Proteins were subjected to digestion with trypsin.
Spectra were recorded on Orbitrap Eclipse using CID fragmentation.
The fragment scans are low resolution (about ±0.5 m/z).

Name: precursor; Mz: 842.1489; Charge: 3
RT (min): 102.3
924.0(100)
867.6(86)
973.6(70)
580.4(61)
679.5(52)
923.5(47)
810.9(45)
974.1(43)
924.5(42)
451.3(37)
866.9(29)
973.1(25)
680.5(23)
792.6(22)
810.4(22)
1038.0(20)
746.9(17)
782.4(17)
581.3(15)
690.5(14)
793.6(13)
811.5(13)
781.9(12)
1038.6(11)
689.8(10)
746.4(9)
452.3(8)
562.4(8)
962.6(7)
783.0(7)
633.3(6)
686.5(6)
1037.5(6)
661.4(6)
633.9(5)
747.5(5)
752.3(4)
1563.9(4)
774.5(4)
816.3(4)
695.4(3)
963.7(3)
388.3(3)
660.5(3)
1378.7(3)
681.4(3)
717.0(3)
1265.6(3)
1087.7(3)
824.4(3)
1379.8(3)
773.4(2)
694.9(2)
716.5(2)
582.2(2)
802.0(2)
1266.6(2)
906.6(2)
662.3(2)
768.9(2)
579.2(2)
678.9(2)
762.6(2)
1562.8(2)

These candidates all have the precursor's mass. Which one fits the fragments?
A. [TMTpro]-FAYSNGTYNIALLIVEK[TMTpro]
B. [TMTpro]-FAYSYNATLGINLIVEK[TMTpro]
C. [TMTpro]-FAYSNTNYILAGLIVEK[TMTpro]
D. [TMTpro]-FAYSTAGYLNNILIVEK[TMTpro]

Which one? C, [TMTpro]-FAYSNTNYILAGLIVEK[TMTpro]. b and y ions matched in the spectrum: 8 for A, 8 for B, 12 for C and 9 for D.

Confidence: very strong
Identified fragments: 451.3: y1; 580.4: y2; 679.5: y3; 792.6: y4; 962.6: y6; 686.5: b3; 773.4: b4; 1265.6: b8; 633.3: b8(2+); 1378.7: b9; 689.8: b9(2+); 746.4: b10(2+); 1562.8: b11; 781.9: b11(2+); 810.4: b12(2+); 866.9: b13(2+); 924.0: b14(2+); 973.1: b15(2+); 1038.0: b16(2+); 562.4: y2-H2O; 661.4: y3-H2O; 774.5: y4-H2O; 581.3: y2 13C; 662.3: y3-H2O 13C; 680.5: y3 13C; 793.6: y4 13C; 963.7: y6 13C; 1266.6: b8 13C; 1379.8: b9 13C